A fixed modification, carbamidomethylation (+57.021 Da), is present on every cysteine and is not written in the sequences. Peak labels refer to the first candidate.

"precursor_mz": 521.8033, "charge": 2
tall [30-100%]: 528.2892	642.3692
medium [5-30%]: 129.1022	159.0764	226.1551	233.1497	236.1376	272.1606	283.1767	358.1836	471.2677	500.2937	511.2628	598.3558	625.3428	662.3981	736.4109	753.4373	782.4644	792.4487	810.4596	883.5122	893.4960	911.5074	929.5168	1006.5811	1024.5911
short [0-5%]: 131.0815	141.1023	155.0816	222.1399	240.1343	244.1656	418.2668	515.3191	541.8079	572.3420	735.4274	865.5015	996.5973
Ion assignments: int GT-CO 131.08; int GP 155.08; int GT 159.08; int PK 226.16; y(2) 233.15; y(3)-H2O 272.16; int GPK 283.18; b(3) 358.18; y(4) 418.27; b(4) 471.27; a(5) 500.29; b(5)-NH3 511.26; y(5) 515.32; b(5) 528.29; y(6) 572.34; b(6) 625.34; b(7)-H2O 735.43; b(7)-NH3 736.41; b(7) 753.44; a(8) 782.46; b(8)-H2O 792.45; b(8) 810.46; a(9) 883.51; b(9)-H2O 893.50; b(9) 911.51
Best candidate: RSNLGPKGTL
How sure: 99%
Runners-up: none
Formula: C44H79N15O14
Theoretical neutral mass: 1041.5931 Da
From protein: T-complex protein 1 subunit zeta (cct-6, P46550)
Taxon: Caenorhabditis elegans
Peptide ends: one end was not made by the enzyme

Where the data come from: The sample material stems from Caenorhabditis elegans. Sample conditions: strain: syp-4::ha(ie29); gfp::cosa-1(meIs8); genotype: HA-tagged SYP-4, GFP-tagged COSA-1; material: meiotic nuclei from germline; time: young adult (48 hours after L1); medium: peptone-enriched nematode growth medium with E. coli OP50; treatment: bait: anti-HA antibody (SYP-4::HA); extract: anti-HA immunoprecipitation, in-gel digestion. Proteins were cut into peptides with chymotrypsin.